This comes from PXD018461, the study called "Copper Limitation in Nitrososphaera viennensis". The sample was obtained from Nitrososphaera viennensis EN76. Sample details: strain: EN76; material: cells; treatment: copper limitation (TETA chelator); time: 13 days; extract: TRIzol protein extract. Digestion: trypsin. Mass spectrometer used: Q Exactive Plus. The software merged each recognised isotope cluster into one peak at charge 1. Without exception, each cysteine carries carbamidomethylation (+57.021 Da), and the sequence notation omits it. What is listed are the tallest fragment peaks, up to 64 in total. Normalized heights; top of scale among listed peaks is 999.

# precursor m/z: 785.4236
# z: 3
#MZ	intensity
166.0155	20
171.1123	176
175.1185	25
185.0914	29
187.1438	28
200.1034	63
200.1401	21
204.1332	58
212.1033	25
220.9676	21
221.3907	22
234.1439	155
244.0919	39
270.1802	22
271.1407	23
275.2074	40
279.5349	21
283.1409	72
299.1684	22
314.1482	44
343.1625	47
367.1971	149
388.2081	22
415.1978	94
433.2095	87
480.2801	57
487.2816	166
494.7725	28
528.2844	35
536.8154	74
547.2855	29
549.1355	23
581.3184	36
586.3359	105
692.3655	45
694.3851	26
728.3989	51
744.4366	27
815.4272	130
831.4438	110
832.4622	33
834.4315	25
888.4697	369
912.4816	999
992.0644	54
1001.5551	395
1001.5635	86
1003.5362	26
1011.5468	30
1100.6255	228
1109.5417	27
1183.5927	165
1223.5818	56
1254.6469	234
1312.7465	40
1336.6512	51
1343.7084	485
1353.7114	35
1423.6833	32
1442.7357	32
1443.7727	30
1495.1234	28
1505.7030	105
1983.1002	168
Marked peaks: y2 +GK at 204.1332, y3 +Y at 367.1971, y4 +I at 480.2801, y5 +T at 581.3184, y6 +F at 728.3989, y7 +S at 815.4272, y8 +P at 912.4816, y9 +V at 1011.5468, y11 +GD at 1183.5927, y12 +A at 1254.6469, y13 +V at 1353.7114, b2 +IG at 171.1123, b3 +V at 270.1802, b7 at 694.3851, b8 +H at 831.4438, b9 +G at 888.4697, b10 +L at 1001.5551, b11 +V at 1100.6255, b12^2 +A at 586.3359, b14 +GD at 1343.7084, y10-NH3 at 1109.5417, int. PS at 185.0914, int. AGD at 244.0919, int. VAGD at 343.1625, int. HLH at 388.2081, int. PSFT at 433.2095
Rank 1: IGVSSHLHGLVAGDVPSFTIYGK
Confidence in the match: 0.99
Competing matches: n/a
Modified residues: none
Formula: C108H168N28O31
Theoretical neutral mass: 2353.2430 Da
Precursor mass error: +2.5 ppm
Share of listed intensity explained: 69%
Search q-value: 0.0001
Organism: Nitrososphaera viennensis
Residues whose order the peaks leave open: I1-G2, S4-L7, G13-D14, G22-K23